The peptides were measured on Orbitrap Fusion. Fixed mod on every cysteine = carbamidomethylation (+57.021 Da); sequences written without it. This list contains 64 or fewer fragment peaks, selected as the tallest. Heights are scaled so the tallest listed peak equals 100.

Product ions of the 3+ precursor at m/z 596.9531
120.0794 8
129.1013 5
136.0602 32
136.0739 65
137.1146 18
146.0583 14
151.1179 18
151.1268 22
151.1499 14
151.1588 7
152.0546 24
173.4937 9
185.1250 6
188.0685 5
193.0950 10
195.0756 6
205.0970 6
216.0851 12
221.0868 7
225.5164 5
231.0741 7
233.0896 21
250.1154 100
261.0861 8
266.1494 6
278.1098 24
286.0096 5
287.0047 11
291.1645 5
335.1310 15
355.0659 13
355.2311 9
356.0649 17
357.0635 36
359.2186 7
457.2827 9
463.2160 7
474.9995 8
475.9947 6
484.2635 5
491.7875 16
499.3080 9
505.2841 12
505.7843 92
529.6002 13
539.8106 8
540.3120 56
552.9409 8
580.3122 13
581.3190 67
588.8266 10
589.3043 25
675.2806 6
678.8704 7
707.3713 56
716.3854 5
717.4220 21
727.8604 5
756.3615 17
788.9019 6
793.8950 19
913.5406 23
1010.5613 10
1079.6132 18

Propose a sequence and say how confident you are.
NYGYNPS(ph)PVK(+8)PEGLR(+10) (confident)

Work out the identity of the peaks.
185.1250 [y(1)], 355.2311 [y(3)], 484.2635 [y(4)], 581.3190 [y(5)], 291.1645 [y(5)^2], 717.4220 [y(6)], 359.2186 [y(6)^2], 913.5406 [y(8)], 457.2827 [y(8)^2], 589.3043 [y(10)^2], 727.8604 [y(12)^2], 756.3615 [y(13)^2], 278.1098 [b(2)], 335.1310 [b(3)], 491.7875 [y(9)-H3PO4^2], 1079.6132 [y(10)-H3PO4], 540.3120 [y(10)-H3PO4^2], 580.3122 [y(10)-H2O^2], 678.8704 [y(12)-H3PO4^2], 707.3713 [y(13)-H3PO4^2], 788.9019 [y(14)-H3PO4^2], 261.0861 [b(2)-NH3], 250.1154 [a(2)], 193.0950 [int. YG-CO], 221.0868 [int. YG], 136.0739 [immonium Y]

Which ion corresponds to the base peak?
m/z 250.1154, ion a(2), the first 2 residues (NY), charge 1+, minus CO.

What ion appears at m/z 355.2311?
The annotation at m/z 355.2311 is y(3), which stands for the last 3 residues (GLR), charge 1+.

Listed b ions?
b2 and b3.

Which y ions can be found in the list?
y1, y3, y4, y5, y6, y8, y10, y12 and y13.